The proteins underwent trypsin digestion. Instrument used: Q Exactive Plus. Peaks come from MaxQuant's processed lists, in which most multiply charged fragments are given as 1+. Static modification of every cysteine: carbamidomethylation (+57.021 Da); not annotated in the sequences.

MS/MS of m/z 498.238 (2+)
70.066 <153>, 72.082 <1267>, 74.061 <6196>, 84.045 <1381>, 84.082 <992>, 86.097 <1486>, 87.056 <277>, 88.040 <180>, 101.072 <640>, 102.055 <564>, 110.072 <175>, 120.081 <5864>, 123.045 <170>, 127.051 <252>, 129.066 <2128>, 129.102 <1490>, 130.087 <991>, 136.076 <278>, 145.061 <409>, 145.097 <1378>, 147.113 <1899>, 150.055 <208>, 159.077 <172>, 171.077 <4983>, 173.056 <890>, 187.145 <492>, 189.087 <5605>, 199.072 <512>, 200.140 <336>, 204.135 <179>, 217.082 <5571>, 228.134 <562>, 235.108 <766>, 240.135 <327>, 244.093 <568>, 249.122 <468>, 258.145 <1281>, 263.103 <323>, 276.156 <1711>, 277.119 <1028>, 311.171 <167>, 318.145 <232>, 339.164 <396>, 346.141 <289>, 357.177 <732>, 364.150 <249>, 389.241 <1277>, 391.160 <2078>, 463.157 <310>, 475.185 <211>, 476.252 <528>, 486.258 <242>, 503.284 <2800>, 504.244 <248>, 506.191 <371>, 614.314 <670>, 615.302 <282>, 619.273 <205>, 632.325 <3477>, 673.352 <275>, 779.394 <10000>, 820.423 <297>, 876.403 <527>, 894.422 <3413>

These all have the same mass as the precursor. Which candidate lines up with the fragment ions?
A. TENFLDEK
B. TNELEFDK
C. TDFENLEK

Candidate C, TDFENLEK.

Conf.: high, 99%
Peak assignments: 74.061 [a1]; 84.045 [imm E-H2O]; 84.082 [imm K-NH3]; 86.097 [imm L/I]; 87.056 [imm N]; 88.040 [imm D]; 102.055 [imm E]; 120.081 [imm F]; 129.102 [y1-H2O]; 130.087 [y1-NH3]; 147.113 [y1]; 189.087 [a2]; 199.072 [b2-H2O]; 200.140 [internal NL-CO]; 217.082 [b2]; 228.134 [internal NL]; 235.108 [internal DF-CO]; 244.093 [internal EN]; 249.122 [internal FE-CO]; 258.145 [y2-H2O]; 263.103 [internal DF]; 276.156 [y2]; 277.119 [internal FE]; 346.141 [b3-H2O]; 357.177 [internal ENL]; 364.150 [b3]; 389.241 [y3]; 391.160 [internal FEN]; 475.185 [b4-H2O]; 486.258 [y4-NH3]; 503.284 [y4]; 504.244 [internal FENL]; 506.191 [internal DFEN]; 614.314 [y5-H2O]; 615.302 [y5-NH3]; 632.325 [y5]; 779.394 [y6]; 876.403 [y7-H2O]; 894.422 [y7]